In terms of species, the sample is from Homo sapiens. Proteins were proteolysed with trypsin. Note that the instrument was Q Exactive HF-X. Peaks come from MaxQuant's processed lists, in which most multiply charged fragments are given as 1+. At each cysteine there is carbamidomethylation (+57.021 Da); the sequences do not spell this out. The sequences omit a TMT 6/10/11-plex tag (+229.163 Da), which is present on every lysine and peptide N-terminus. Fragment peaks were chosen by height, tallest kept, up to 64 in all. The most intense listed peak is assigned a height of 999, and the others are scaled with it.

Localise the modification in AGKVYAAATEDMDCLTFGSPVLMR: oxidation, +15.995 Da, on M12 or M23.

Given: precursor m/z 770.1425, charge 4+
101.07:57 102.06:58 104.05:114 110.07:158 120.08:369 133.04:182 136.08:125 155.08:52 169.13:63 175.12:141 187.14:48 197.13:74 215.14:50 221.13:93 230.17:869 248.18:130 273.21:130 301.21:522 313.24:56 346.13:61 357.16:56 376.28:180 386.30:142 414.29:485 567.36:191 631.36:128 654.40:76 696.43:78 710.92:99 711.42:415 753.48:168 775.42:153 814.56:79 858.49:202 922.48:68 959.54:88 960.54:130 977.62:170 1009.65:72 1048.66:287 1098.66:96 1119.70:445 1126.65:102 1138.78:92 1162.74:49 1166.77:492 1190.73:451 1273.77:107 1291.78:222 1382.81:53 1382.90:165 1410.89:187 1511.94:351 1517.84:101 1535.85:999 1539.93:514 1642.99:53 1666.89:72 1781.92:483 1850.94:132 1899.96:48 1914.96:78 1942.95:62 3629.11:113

AGKVYAAATEDMDCLTFGSPVLM(+15.99)R, modified at M23. Compatible with y5 at 631.36, y7 at 775.42 and b13 at 1781.92: M23. Not compatible: M12.

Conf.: 99%
Annotation: 102.06 -> E immonium, 104.05 -> M immonium, 120.08 -> F immonium, 133.04 -> C(cam) immonium, 136.08 -> Y immonium, 169.13 -> int. PV-28, 175.12 -> y1, 187.14 -> int. LT-28, 197.13 -> int. PV, 215.14 -> int. LT, 230.17 -> intact tag, 273.21 -> a1, 301.21 -> b1, 346.13 -> int. TED, 567.36 -> y5-64, 631.36 -> y5, 654.40 -> y6-64, 710.92 -> b10^2+, 711.42 -> y7-64, 775.42 -> y7, 814.56 -> b4, 858.49 -> y8-64, 922.48 -> y8, 959.54 -> y9-64, 977.62 -> b5, 1048.66 -> b6, 1119.70 -> b7, 1162.74 -> a8, 1190.73 -> b8, 1273.77 -> b9-18, 1291.78 -> b9, 1517.84 -> b11-18, 1535.85 -> b11, 1666.89 -> b12, 1781.92 -> b13